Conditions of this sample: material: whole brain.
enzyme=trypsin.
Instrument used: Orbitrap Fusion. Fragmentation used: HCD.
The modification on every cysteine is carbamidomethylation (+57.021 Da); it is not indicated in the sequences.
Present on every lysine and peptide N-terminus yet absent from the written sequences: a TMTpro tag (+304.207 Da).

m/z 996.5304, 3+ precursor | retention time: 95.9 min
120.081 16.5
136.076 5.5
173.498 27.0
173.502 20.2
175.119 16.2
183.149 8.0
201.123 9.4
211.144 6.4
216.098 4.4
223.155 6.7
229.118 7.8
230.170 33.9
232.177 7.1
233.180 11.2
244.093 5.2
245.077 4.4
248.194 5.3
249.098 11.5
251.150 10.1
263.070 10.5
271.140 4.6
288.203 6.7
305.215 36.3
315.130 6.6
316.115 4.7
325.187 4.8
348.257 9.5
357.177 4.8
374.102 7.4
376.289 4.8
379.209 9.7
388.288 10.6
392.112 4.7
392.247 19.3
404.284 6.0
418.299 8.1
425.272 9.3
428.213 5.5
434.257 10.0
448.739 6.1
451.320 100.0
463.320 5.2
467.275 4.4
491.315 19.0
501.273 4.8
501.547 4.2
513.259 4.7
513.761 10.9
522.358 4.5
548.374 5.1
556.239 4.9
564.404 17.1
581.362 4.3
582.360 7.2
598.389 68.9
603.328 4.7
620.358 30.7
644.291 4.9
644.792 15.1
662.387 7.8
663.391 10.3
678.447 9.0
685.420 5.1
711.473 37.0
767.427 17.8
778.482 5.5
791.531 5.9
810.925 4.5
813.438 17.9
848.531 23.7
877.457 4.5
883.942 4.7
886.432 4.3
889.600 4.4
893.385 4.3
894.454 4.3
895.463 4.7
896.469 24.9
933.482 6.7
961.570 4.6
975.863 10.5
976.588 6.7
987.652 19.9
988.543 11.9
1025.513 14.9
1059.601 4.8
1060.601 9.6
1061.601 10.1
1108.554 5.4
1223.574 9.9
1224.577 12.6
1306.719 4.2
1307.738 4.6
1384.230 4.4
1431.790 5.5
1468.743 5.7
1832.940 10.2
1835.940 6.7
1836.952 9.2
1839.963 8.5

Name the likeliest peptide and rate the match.
SVEFEEM[+15.9949]DILDQAALQHLFK
ID confidence: 99%

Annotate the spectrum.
{"451.320": "y(1)", "598.389": "y(2)", "711.473": "y(3)", "305.215": "tag ion", "620.358": "b(3)", "896.469": "b(5)", "848.531": "y(4)", "392.247": "b(1)", "491.315": "b(2)", "767.427": "b(4)", "120.081": "imm(F)", "1025.513": "b(6)", "1224.577": "b(8)-CH4SO isotope", "1223.574": "b(8)-CH4SO", "379.209": "int(LQH)", "374.102": "int(EM[+15.9949]D-H2O)", "976.588": "y(5)", "315.130": "int(DQA)", "428.213": "int(LDQA)", "1108.554": "b(7)-CH4SO", "463.320": "a(2)", "357.177": "int(LDQ)", "392.112": "int(EM[+15.9949]D)", "271.140": "int(QAA)", "581.362": "y(2)-NH3"}

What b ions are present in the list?
b1, b2, b3, b4, b5 and b6.

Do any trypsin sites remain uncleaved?
Zero.

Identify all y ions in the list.
y1, y2, y3, y4 and y5.

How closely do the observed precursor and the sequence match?
Calculation gives m/z 996.5275, hence an error of +2.9 ppm.